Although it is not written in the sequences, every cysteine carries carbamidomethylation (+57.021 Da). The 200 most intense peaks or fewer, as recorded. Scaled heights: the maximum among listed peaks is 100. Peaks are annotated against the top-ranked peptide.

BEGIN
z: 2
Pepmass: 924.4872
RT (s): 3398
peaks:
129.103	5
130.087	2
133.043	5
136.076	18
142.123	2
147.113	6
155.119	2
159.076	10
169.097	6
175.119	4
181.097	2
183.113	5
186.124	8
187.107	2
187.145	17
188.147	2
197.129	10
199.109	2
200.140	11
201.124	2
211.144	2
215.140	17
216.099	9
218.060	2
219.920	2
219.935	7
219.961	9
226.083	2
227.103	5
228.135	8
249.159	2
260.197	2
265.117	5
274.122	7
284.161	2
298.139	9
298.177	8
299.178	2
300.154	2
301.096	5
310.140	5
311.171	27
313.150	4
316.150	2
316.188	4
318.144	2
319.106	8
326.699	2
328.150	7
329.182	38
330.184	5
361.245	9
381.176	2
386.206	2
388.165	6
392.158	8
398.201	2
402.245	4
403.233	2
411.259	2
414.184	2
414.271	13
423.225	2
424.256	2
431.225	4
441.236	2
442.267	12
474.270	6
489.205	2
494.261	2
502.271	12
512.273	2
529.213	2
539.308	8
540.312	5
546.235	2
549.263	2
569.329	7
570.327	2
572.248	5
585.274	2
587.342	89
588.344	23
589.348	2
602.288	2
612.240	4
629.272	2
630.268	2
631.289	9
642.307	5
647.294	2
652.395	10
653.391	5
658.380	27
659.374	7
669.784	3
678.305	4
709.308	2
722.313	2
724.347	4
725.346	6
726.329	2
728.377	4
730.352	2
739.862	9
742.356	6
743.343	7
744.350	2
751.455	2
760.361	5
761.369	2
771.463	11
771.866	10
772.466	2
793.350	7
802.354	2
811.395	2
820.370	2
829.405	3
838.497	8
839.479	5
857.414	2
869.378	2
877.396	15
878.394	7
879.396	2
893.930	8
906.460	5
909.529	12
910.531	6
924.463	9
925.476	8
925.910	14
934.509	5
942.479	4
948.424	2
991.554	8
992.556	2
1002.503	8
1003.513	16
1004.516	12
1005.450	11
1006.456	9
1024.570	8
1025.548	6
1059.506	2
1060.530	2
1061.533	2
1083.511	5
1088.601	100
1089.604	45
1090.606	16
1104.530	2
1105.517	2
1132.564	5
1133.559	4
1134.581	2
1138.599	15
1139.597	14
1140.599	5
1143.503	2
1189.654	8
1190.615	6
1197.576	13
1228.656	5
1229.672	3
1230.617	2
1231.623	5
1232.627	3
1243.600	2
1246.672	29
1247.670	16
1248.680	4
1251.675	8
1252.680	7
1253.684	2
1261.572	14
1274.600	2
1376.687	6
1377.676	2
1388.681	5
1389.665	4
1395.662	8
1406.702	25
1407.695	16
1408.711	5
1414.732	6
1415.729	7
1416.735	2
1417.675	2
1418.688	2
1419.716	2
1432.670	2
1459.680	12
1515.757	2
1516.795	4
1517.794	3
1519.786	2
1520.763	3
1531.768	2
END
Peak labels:
m/z 129.103: y1-H2O
m/z 130.087: y1-NH3
m/z 133.043: C(cam) immonium
m/z 136.076: Y immonium
m/z 147.113: y1
m/z 159.076: internal GT
m/z 169.097: internal AP
m/z 181.097: internal TP-H2O
m/z 187.145: a2
m/z 188.147: a2 isotope
m/z 197.129: b2-H2O
m/z 199.109: internal TP
m/z 200.140: internal NL-CO
m/z 215.140: b2
m/z 216.099: internal TN
m/z 218.060: internal CG
m/z 227.103: internal PE
m/z 228.135: internal NL
m/z 260.197: y2
m/z 274.122: internal LC
m/z 298.139: internal APE
m/z 301.096: internal CGT-H2O
m/z 310.140: internal PET-H2O
m/z 311.171: b3-H2O
m/z 313.150: internal GTPG
m/z 318.144: internal PGY
m/z 319.106: internal CGT
m/z 328.150: internal PET
m/z 329.182: b3
m/z 330.184: b3 isotope
m/z 361.245: y3
m/z 388.165: internal NLC
m/z 414.271: a4
m/z 424.256: b4-H2O
m/z 441.236: internal PETL
m/z 442.267: b4
m/z 502.271: internal PGYLA
m/z 569.329: y5-H2O
m/z 585.274: b5-NH3
m/z 587.342: y5
m/z 588.344: y5 isotope
m/z 589.348: y5 2nd isotope
m/z 658.380: y6
m/z 742.356: b7-H2O
m/z 743.343: b7-NH3
m/z 744.350: b7-NH3 isotope
m/z 760.361: b7
m/z 761.369: b7 isotope
m/z 771.463: y7
m/z 772.466: y7 isotope
m/z 857.414: b8
m/z 991.554: y9
m/z 992.556: y9 isotope
m/z 1088.601: y10
m/z 1089.604: y10 isotope
m/z 1090.606: y10 2nd isotope
m/z 1189.654: y11
m/z 1228.656: y12-H2O
m/z 1246.672: y12
m/z 1247.670: y12 isotope
m/z 1248.680: y12 2nd isotope
m/z 1388.681: y13-H2O
m/z 1389.665: y13-NH3
m/z 1406.702: y13
m/z 1407.695: y13 isotope
m/z 1519.786: y14
Putative IDs:
1. LTNLCGTPGYLAPETLK, probability 0.50
2. ITNLCGTPGYLAPETLK, probability 0.50
Precursor neutral mass: 1846.960 Da
Likely also present: DVTVGTGLVGAPACGDVMK, 2+, precursor 923.96. Ions: b3 316.150, y6 709.308, y8 877.396, y9 948.424, y10 1005.450, y16 1531.768

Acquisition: The biological source of the sample is Drosophila melanogaster. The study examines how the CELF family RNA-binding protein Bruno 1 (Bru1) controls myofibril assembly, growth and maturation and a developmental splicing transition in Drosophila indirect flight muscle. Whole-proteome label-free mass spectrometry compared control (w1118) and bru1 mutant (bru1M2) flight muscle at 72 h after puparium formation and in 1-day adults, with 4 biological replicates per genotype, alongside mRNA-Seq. The sample: material: flight muscle. The digest was prepared with trypsin. How were the spectra acquired? On Q Exactive HF, using HCD.